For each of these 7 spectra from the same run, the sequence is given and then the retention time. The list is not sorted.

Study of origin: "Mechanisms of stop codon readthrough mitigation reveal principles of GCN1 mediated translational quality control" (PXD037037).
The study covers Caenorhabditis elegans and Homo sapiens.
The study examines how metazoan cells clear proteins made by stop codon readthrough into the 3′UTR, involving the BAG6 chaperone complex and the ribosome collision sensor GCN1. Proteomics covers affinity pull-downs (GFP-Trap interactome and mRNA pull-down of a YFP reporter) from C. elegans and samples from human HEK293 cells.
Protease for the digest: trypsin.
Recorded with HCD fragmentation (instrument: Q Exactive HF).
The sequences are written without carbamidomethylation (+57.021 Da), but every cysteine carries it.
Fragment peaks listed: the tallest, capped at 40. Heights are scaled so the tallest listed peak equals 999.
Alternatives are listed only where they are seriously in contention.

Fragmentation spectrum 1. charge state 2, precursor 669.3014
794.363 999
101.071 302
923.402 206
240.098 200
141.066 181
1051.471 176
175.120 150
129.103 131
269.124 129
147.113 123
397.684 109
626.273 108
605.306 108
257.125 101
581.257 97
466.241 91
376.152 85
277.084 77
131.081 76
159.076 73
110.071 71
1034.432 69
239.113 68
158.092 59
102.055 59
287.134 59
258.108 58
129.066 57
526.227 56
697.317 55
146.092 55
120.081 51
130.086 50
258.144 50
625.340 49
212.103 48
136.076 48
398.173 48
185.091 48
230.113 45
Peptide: GTQQEPACGFSR
Posterior probability: 0.99
Fragment ions:
- imm. Q, 101.071
- imm. E, 102.055
- imm. F, 120.081
- a2, 131.081
- b2-H2O, 141.066
- y1-NH3, 158.092
- b2, 159.076
- y1, 175.120
- internal-TQ-H2O, 212.103
- internal-TQ, 230.113
- internal-QE-H2O, 240.098
- internal-QQ, 257.125
- internal-QE, 258.108
- b3-H2O, 269.124
- b3, 287.134
- y7(2+), 397.684
- b4-NH3, 398.173
- y4, 466.241
- y9(2+), 526.227
- y10-H2O(2+), 581.257
- y5, 626.273
- y6, 697.317
- y7, 794.363
- y8, 923.402
- y9-NH3, 1034.432
- y9, 1051.471
RT (min): 38.3

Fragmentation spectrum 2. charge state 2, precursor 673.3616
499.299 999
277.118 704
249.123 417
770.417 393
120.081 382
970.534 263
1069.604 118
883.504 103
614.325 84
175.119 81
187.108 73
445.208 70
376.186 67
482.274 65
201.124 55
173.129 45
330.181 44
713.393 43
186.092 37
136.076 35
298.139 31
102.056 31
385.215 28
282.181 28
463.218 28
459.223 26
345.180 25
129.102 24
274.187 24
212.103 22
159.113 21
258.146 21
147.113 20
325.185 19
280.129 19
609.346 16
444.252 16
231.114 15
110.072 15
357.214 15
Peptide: FEVSLGVDPNIR
Posterior probability: 0.99
Fragment ions:
- imm. E, 102.056
- imm. F, 120.081
- internal-VS-CO, 159.113
- internal-SL-CO, 173.129
- y1, 175.119
- internal-VS, 187.108
- internal-SL, 201.124
- internal-PN, 212.103
- a2, 249.123
- internal-SLG, 258.146
- b2, 277.118
- internal-PNI, 325.185
- internal-VSLG, 357.214
- b3, 376.186
- y3-NH3, 385.215
- b4-H2O, 445.208
- b4, 463.218
- y4-NH3, 482.274
- y4, 499.299
- y5, 614.325
- y6, 713.393
- y7, 770.417
- y8, 883.504
- y9, 970.534
- y10, 1069.604
RT (min): 126.7

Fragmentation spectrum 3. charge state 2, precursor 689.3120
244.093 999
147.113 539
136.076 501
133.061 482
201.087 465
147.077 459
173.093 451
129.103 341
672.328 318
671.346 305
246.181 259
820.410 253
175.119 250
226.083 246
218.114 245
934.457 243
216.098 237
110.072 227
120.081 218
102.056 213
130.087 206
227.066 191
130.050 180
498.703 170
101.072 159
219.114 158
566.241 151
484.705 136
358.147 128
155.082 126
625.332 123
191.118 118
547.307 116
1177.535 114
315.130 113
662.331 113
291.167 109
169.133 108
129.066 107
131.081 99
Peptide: AENENGTDTAEVK
Posterior probability: 0.99
Fragment ions:
- imm. E, 102.056
- y1-H2O, 129.103
- y1-NH3, 130.087
- y1, 147.113
- a2, 173.093
- b2, 201.087
- y2, 246.181
- b3, 315.130
- y5, 547.307
- y6, 662.331
- y8, 820.410
- y9, 934.457
- y11, 1177.535
RT (min): 19.6

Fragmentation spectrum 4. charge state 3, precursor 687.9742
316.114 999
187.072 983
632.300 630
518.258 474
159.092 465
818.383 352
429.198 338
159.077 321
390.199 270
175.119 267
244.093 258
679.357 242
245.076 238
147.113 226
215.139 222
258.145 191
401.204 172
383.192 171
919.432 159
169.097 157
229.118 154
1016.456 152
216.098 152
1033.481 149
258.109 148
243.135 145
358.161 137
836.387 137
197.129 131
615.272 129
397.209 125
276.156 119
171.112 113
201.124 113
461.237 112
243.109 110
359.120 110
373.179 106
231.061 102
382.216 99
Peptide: ADEILDDQENTWNGANEK
Posterior probability: 0.99
Fragment ions:
- y1, 147.113
- a2, 159.077
- imm. W, 159.092
- b2, 187.072
- internal-LD-CO, 201.124
- internal-EI-CO, 215.139
- internal-NT, 216.098
- internal-LD, 229.118
- internal-DD, 231.061
- internal-NGA, 243.109
- internal-EI, 243.135
- internal-DQ, 244.093
- internal-DE, 245.076
- internal-QE, 258.109
- y2-H2O, 258.145
- y2, 276.156
- b3, 316.114
- internal-DEI, 358.161
- internal-DDQ, 359.120
- y3, 390.199
- a4, 401.204
- b4, 429.198
- y4, 461.237
- y5, 518.258
- y6-NH3, 615.272
- y6, 632.300
- y7, 818.383
- y8, 919.432
- y9, 1033.481
RT (min): 88.1

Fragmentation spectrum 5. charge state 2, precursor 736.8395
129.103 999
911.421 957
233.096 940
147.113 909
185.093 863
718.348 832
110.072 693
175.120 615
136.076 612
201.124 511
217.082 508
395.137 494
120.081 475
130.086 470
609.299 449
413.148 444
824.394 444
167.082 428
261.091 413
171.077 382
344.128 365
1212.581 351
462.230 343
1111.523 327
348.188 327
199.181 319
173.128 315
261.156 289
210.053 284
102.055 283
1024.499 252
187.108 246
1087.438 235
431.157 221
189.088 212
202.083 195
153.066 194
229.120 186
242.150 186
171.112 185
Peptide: EMTSLSSQFNSNK
Posterior probability: 0.99
Fragment ions:
- a1, 102.055
- imm. F, 120.081
- y1-H2O, 129.103
- y1-NH3, 130.086
- y1, 147.113
- internal-TS-H2O, 171.077
- internal-SL-CO, 173.128
- internal-TS, 189.088
- internal-SL, 201.124
- internal-NS, 202.083
- a2, 233.096
- b2, 261.091
- y2, 261.156
- b3-H2O, 344.128
- y3, 348.188
- b4-H2O, 431.157
- y4, 462.230
- y5, 609.299
- y7, 824.394
- y8, 911.421
- y9, 1024.499
- y11, 1212.581
RT (min): 69.8

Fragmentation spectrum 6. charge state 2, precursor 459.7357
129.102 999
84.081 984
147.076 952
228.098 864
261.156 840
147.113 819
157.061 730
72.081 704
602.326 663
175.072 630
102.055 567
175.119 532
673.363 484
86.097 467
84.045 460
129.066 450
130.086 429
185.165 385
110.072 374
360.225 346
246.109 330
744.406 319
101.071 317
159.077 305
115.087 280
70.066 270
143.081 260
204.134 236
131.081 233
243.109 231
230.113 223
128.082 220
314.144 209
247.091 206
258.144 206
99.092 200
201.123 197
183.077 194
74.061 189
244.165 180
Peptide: SSAAGNAVGGK
Posterior probability: 0.99
Fragment ions:
- imm. V, 72.081
- imm. K-NH3, 84.081
- internal-AG-CO, 101.071
- internal-AA-CO, 115.087
- internal-AG, 129.066
- y1-H2O, 129.102
- y1-NH3, 130.086
- internal-SA-CO, 131.081
- internal-AA, 143.081
- a2, 147.076
- y1, 147.113
- b2-H2O, 157.061
- internal-SA, 159.077
- b2, 175.072
- y2, 204.134
- b3-H2O, 228.098
- internal-SAA, 230.113
- internal-AGN, 243.109
- b3, 246.109
- y3, 261.156
- internal-AAGN, 314.144
- y4, 360.225
- y7, 602.326
- y8, 673.363
- y9, 744.406
RT (min): 10.1

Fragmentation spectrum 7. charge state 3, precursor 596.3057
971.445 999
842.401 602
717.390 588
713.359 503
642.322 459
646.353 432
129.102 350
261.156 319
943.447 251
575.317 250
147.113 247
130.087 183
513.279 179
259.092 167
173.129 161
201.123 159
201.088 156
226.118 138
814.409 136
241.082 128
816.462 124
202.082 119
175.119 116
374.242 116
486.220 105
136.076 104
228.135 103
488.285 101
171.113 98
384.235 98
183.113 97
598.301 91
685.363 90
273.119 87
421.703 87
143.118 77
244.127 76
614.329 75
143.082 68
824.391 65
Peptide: RQVEEAEEVAASNLNK
Posterior probability: 0.99
Fragment ions:
- y1-H2O, 129.102
- y1-NH3, 130.087
- internal-AA, 143.082
- internal-VA-CO, 143.118
- y1, 147.113
- internal-VA, 171.113
- internal-EA, 201.088
- internal-SN, 202.082
- internal-QV, 228.135
- internal-EE-H2O, 241.082
- y2-NH3, 244.127
- internal-EE, 259.092
- y2, 261.156
- internal-ASN, 273.119
- y3, 374.242
- b3, 384.235
- b7(2+), 421.703
- internal-QVEE, 486.220
- y4, 488.285
- b4, 513.279
- y5, 575.317
- a5, 614.329
- b5, 642.322
- y6, 646.353
- a6, 685.363
- b6, 713.359
- y7, 717.390
- a7, 814.409
- y8, 816.462
- b7-H2O, 824.391
- b7, 842.401
- a8, 943.447
- b8, 971.445
RT (min): 62.3